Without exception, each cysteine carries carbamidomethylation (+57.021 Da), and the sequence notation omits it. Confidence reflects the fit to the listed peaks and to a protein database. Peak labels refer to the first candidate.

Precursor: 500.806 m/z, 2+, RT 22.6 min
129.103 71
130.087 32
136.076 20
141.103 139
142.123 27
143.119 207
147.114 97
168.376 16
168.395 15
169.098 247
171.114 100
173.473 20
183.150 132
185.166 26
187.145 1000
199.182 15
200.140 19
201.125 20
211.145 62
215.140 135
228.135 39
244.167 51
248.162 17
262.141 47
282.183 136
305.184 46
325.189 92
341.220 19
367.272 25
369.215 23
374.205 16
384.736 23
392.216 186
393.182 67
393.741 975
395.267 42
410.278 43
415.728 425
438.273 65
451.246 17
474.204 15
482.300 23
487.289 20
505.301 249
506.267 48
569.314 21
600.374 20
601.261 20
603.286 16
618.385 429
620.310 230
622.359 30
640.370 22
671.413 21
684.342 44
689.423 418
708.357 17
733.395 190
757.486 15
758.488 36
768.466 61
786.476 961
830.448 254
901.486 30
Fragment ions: y(1) = 147.114; y(2) = 248.162; y(3) = 305.184; y(4) = 392.216; y(5) = 505.301; y(6) = 618.385; y(7) = 689.423; y(8) = 786.476; y(8)^2+ = 393.741; b(2) = 215.140; y(1)-H2O = 129.103; y(1)-NH3 = 130.087; y(4)-H2O = 374.205; y(5)-H2O = 487.289; y(6)-H2O = 600.374; y(7)-H2O = 671.413; y(8)-H2O = 768.466; y(8)-H2O^2+ = 384.736; a(2) = 187.145; PA-CO internal = 141.103; PA internal = 169.098; IP-CO internal = 183.150; LS internal = 201.125; IP internal = 211.145; IPA internal = 282.183; IPAI internal = 395.267; PAILS internal = 482.300
Putative IDs:
#1 TIPAILSGTK - 99%
Formula: C45H81N11O14; Cleavages seen: 8 of 9; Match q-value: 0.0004; Precursor neutral mass: 999.597 Da; Residues the ladder does not order: T1-I2

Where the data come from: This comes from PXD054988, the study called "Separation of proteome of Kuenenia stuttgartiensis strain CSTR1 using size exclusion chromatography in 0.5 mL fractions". Taxonomy: Candidatus Kuenenia stuttgartensis. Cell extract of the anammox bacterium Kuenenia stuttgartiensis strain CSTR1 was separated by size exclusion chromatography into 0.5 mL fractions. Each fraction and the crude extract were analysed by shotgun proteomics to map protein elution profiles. Recorded for this sample: run type: fraction series; strain: CSTR1; material: cell extract; extract: size exclusion fraction F4 (0.5 mL); fraction: F4. Proteolysis: trypsin. The instrument in this experiment was Orbitrap Fusion; ions were fragmented by HCD.